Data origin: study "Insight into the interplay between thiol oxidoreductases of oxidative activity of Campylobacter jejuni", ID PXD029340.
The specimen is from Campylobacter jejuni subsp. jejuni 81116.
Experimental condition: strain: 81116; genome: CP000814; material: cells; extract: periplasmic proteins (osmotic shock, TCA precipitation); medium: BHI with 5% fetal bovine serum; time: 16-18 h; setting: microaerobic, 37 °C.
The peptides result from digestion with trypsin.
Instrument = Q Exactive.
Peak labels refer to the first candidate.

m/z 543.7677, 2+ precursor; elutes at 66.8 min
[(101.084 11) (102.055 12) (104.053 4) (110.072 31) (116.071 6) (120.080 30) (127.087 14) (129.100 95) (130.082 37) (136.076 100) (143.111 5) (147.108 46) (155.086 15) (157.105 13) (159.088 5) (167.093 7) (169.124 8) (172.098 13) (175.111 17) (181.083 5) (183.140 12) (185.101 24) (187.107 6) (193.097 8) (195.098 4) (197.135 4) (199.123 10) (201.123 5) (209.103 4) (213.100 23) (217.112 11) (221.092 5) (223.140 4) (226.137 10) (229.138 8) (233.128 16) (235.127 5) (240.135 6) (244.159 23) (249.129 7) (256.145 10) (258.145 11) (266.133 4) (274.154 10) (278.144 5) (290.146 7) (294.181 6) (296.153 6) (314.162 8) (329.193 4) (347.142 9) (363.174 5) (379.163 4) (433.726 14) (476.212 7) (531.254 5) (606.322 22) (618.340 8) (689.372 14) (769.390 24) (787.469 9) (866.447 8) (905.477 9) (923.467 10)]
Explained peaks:
606.322,y5
769.390,y6
866.447,y7
433.726,y7++
923.467,y8
221.092,b2
193.097,a2
290.146,a3
379.163,YTN internal
476.212,PYTN internal
104.053,imm M
136.076,imm Y
ID: YGPYTNMIK
ID confidence: very likely
Other candidates: none close
Modifications: none
Precursor mass error: -0.7 ppm
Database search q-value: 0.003